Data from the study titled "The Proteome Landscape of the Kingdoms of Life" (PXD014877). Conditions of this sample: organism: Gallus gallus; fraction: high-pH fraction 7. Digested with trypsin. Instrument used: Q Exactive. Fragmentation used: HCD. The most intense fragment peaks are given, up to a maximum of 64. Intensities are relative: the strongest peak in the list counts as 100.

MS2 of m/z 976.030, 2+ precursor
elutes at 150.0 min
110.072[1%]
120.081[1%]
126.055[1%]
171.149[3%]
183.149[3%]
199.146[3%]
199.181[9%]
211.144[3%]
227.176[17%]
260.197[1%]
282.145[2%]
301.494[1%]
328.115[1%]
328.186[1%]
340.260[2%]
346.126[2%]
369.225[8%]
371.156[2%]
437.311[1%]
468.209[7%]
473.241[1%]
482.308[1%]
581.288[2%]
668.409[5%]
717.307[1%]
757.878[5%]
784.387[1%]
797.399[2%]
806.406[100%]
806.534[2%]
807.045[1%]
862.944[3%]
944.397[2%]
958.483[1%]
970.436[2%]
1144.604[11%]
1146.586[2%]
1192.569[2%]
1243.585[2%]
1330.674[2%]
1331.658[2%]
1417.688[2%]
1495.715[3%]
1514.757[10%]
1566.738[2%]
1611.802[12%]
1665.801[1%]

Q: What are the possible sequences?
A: IILPPSGEPYTDSVLPPR
P(correct): 0.99

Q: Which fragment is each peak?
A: y3 at 369.225, y4 at 482.308, y6 at 668.409, y10 at 1144.604, y12 at 1330.674, y13 at 1417.688, y14 at 1514.757, y14²⁺ at 757.878, y15 at 1611.802, y15²⁺ at 806.406, y16²⁺ at 862.944, b2 at 227.176, b3 at 340.260, b4 at 437.311, y15-H2O²⁺ at 797.399, a2 at 199.181, LP-CO internal at 183.149, LP internal at 211.144, PPS internal at 282.145, PSGE internal at 371.156, PPSGE internal at 468.209